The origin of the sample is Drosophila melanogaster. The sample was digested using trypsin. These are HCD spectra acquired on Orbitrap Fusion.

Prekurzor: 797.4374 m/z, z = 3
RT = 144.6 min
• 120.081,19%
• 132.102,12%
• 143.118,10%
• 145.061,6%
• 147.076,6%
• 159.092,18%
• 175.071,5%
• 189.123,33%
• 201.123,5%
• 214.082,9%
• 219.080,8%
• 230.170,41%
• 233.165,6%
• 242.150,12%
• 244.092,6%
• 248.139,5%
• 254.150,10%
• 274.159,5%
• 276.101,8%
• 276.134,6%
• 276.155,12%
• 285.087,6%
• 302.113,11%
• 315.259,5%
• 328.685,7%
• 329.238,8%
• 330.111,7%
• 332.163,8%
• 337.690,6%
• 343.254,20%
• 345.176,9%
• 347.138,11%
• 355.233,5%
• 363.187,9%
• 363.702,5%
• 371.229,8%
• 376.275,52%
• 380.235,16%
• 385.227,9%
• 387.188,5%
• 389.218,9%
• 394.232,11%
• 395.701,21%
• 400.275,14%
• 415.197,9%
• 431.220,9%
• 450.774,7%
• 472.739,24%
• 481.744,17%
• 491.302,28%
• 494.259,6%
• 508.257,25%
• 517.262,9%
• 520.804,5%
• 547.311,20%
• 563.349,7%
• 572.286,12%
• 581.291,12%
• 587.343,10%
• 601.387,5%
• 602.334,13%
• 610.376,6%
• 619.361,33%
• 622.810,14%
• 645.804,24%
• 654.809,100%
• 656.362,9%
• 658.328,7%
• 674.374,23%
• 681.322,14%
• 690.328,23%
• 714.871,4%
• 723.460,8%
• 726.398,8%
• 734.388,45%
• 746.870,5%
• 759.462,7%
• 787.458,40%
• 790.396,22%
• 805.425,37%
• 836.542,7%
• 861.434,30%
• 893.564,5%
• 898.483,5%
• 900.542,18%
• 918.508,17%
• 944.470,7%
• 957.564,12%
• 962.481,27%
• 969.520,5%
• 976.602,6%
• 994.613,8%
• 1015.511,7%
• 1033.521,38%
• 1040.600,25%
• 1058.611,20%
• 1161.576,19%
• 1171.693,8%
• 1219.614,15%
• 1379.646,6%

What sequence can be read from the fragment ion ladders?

Neutral precursor mass: 2389.290 Da, from m/z 797.4374 at charge 3+.

The y ions, taken from the C-terminus, build up from water plus a proton (19.018):
y1 376.275: +357.257 = K(+229.16)
y2 491.302: +115.027 = D
y3 619.361: +128.059 = Q
y4 734.388: +115.027 = D
y5 805.425: +71.037 = A
y6 918.508: +113.083 = L/I
y8 1219.614: +301.106 = a gap, perhaps D + W
From the final y ion to the full peptide (MH+): 1170.68 = an unread stretch

b ladder, read from the N-terminal end, beginning with a proton (1.007):
b1 343.254: +342.247 = L/I with the terminal +229.16
b3 587.343: +244.089 = a gap, perhaps D + E, or M(+15.99) + P
b4 674.374: +87.031 = S
b5 787.458: +113.084 = L/I
b6 900.542: +113.084 = L/I
b7 957.564: +57.022 = G
b8 1058.611: +101.047 = T
b9 1171.693: +113.082 = L/I

That gives (tmt)-L[244.089]SLLGTL[301.106]LADQDK(tmt); these steps do not settle the rest. Mass does not tell L from I, so L stands for either.

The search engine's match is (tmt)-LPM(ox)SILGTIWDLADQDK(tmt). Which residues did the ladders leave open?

Gap 244.089 -> PM(ox) (244.088)
Gap 301.106 -> WD (301.106)
The whole peptide comes to 2389.297 Da, against 2389.290 measured.

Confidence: very high
Assignments: 376.275 y(1), 491.302 y(2), 619.361 y(3), 734.388 y(4), 805.425 y(5), 918.508 y(6), 1219.614 y(8), 343.254 b(1), 587.343 b(3), 674.374 b(4), 787.458 b(5), 900.542 b(6), 957.564 b(7), 1058.611 b(8), 1171.693 b(9), 602.334 y(3)-17, 610.376 b(4)-64, 656.362 b(4)-18, 723.460 b(5)-64, 836.542 b(6)-64, 893.564 b(7)-64, 994.613 b(8)-64, 1040.600 b(8)-18, 315.259 a(1), 759.462 a(5), 371.229 internal SILG, 415.197 internal IWD, 159.092 W immonium, 230.170 intact tag